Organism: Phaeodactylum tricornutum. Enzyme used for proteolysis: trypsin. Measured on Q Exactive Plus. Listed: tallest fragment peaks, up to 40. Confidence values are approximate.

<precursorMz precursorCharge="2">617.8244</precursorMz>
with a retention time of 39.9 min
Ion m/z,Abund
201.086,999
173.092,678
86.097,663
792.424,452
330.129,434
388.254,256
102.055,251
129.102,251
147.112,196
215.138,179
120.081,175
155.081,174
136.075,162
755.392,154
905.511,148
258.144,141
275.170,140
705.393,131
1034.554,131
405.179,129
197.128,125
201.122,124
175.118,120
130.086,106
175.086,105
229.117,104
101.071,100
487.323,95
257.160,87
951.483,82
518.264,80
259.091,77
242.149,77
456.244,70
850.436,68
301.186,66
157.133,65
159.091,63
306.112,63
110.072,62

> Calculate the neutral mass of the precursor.
The neutral mass is 1233.634 Da, from (m/z − 1.00728) × 2.

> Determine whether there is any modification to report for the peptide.
No, there is none to report.

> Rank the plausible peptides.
{"AEEISSMVLQK": "99%"}

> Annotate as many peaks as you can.
imm(L/I) = 86.097, imm(Q) = 101.071, imm(E) = 102.055, y1-H2O = 129.102, y1-NH3 = 130.086, y1 = 147.112, a2 = 173.092, b2 = 201.086, internal IS = 201.122, internal LQ = 242.149, y2-H2O = 257.160, y2-NH3 = 258.144, internal EE = 259.091, y2 = 275.170, internal SSM = 306.112, b3 = 330.129, y3 = 388.254, internal SSMV = 405.179, y4 = 487.323, y6 = 705.393, y7 = 792.424, y8 = 905.511, y9 = 1034.554

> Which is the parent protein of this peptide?
Protein heat shock protein Hsp70 (HSP70A, B7FQ84), residues 118 to 128.

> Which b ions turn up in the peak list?
b2 and b3.

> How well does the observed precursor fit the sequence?
+5.5 ppm, based on a calculated m/z of 617.8210.

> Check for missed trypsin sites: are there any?
No.